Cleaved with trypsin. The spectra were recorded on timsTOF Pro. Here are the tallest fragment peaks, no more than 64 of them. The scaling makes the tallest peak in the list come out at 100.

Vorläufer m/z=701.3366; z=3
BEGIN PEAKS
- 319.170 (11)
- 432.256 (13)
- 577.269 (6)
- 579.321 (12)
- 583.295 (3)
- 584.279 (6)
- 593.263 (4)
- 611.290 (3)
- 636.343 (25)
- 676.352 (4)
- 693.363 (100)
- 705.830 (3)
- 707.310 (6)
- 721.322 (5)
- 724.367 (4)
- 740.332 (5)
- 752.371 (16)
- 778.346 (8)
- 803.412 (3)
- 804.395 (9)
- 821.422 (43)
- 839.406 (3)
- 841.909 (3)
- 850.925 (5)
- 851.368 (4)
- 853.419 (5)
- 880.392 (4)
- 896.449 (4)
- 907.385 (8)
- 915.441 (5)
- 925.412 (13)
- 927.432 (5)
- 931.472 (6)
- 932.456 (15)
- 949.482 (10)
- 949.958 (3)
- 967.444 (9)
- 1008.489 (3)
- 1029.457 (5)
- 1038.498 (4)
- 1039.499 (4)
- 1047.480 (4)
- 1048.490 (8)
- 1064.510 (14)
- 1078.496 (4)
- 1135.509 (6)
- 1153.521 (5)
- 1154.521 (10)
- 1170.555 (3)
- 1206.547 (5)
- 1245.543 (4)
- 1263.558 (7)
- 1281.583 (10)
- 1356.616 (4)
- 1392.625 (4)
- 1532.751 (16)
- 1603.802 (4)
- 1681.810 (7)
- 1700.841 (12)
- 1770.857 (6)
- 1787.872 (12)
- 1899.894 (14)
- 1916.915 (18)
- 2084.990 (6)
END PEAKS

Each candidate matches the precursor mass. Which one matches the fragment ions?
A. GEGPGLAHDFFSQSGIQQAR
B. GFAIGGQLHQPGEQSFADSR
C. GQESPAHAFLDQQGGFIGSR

Answer: C (GQESPAHAFLDQQGGFIGSR). Totals of matched b and y ions: 0 for A, 1 for B and 21 for C.

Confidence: confident
Peak labels:
319.17,y3
432.26,y4
579.32,y5
636.34,y6
693.36,y7
821.42,y8
949.48,y9
1064.51,y10
1532.75,y14
1603.80,y15
1700.84,y16
850.93,y16++
1787.87,y17
1916.92,y18
707.31,b7
778.35,b8
925.41,b9
1038.50,b10
1153.52,b11
577.27,b11++
1281.58,b12
803.41,y8-H2O
804.40,y8-NH3
931.47,y9-H2O
932.46,y9-NH3
1047.48,y10-NH3
841.91,y16-H2O++
1770.86,y17-NH3
1899.89,y18-NH3
949.96,y18-H2O++
1135.51,b11-H2O
1263.56,b12-H2O
1392.63,b13-NH3
1039.50,b10 iso1